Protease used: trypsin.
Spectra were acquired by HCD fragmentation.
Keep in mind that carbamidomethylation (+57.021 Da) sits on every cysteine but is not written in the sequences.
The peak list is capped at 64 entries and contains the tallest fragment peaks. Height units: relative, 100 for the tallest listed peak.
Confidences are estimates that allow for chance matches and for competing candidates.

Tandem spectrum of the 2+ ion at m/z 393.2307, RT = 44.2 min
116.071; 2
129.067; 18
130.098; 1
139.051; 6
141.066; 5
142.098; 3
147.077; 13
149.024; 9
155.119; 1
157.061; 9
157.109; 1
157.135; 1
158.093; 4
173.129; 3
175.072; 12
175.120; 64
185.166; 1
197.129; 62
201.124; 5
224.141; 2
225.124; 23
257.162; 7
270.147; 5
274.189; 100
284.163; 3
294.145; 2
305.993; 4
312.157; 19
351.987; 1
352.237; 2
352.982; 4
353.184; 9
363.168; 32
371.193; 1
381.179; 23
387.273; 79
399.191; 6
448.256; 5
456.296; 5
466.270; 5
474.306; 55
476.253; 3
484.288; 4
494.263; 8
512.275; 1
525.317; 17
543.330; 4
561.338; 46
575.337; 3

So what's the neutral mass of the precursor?
That works out to 784.447 Da: (m/z − 1.00728) × 2.

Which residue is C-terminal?
Residue: arginine (R).

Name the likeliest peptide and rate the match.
{"[Gln->pyro-Glu]-QLSSLVR": "99%"}

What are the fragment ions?
- 147.077: int SS-CO
- 157.061: int SS-H2O
- 157.109: y1-H2O
- 158.093: y1-NH3
- 173.129: int LS-CO
- 175.072: int SS
- 175.120: y1
- 197.129: a2
- 201.124: int LS
- 225.124: b2
- 257.162: y2-NH3
- 274.189: y2
- 284.163: a3
- 294.145: b3-H2O
- 312.157: b3
- 371.193: a4
- 381.179: b4-H2O
- 387.273: y3
- 399.191: b4
- 456.296: y4-H2O
- 474.306: y4
- 494.263: b5-H2O
- 512.275: b5
- 543.330: y5-H2O
- 561.338: y5

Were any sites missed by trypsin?
It has none.

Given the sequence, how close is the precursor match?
+3.2 ppm, based on a calculated m/z of 393.2294.